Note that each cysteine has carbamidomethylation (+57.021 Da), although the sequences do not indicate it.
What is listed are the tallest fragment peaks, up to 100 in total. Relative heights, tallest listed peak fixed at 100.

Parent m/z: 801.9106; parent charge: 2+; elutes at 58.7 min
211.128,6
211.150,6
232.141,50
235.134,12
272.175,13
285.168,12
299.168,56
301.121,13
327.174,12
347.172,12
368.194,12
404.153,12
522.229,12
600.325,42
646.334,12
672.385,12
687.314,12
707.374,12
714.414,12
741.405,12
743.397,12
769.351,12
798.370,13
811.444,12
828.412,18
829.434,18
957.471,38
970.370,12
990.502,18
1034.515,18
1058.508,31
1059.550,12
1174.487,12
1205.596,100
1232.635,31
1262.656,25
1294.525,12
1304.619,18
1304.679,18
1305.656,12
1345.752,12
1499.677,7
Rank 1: LGQVFTEDLGPVDGR (prob. 99%)
Modifications: none
Bond coverage: 7 of 14
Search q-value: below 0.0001
Order not shown by the fragments: L1-Q3, D8-V12, G14-R15
Assigned peaks: 232.141 is y2 | 299.168 is b3 | 347.172 is y3 | 828.412 is y8 | 957.471 is y9 | 1058.508 is y10 | 1205.596 is y11

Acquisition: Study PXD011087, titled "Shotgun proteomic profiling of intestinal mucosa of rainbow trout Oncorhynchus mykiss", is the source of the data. organism=Oncorhynchus mykiss. Sample conditions: material: posterior intestinal mucosa; treatment: mock exposure (sterile tryptic soya broth); time: 3 days post exposure; extract: FASP tryptic digest. Peptides were generated by digestion with trypsin. Instrument | TripleTOF 5600.